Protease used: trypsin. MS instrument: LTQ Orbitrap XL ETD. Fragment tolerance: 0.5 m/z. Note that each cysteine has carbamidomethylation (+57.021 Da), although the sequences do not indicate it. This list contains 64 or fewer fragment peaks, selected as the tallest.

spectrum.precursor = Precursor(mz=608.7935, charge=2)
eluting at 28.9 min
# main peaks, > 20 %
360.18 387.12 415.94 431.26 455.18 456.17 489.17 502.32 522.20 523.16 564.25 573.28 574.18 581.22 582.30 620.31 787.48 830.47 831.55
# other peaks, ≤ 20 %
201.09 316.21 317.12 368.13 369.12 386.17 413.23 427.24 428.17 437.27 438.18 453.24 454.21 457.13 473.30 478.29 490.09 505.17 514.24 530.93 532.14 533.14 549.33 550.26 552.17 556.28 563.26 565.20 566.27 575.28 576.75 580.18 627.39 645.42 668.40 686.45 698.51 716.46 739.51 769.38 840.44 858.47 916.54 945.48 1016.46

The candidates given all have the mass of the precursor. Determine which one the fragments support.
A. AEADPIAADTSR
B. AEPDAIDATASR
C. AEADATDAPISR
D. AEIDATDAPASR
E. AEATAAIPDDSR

The peptide is AEADPIAADTSR (A). Series b and y, matched ions: 13 for A, 6 for B, 8 for C, 5 for D and 7 for E.

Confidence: almost certain
Explained peaks: b2 at 201.09, b4-H2O at 369.12, b4 at 387.12, y8++ at 415.94, y9++ at 473.30, y4 at 478.29, y5 at 549.33, y11++ at 573.28, y6 at 620.31, b7 at 668.40, b8 at 739.51, y8 at 830.47, y8 M+1 at 831.55, y9 at 945.48, y10 at 1016.46